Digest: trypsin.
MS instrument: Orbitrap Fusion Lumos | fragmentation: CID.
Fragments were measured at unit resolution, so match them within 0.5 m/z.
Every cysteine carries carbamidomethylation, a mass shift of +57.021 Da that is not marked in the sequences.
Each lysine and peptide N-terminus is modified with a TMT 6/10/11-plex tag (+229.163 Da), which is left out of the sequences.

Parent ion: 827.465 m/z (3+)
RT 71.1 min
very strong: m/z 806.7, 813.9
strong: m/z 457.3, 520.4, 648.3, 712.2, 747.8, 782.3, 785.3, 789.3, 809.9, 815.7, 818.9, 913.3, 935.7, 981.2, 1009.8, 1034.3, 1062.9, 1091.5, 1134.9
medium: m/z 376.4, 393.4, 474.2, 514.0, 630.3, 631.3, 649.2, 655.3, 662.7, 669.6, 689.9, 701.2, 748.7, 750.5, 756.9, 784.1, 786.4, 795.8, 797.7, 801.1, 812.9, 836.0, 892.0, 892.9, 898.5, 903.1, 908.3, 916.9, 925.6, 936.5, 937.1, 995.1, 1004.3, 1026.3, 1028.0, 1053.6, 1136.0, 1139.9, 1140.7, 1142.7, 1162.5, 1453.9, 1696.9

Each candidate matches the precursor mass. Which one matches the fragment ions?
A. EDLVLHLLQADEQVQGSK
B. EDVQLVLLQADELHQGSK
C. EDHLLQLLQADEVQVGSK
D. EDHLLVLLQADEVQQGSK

(B)

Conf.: 0.99
Fragment assignments:
376.4,y1
393.4,y5++
457.3,b6++
474.2,b2
520.4,y3
630.3,y4-H2O
648.3,y4
649.2,y4 iso1
701.2,b4
784.1,y12++
785.3,y5
786.4,y5 iso1
898.5,y6
913.3,b6
916.9,b14++
981.2,b15++
995.1,y16-H2O++
1004.3,y16++
1009.8,b16++
1142.7,y8
1453.9,b11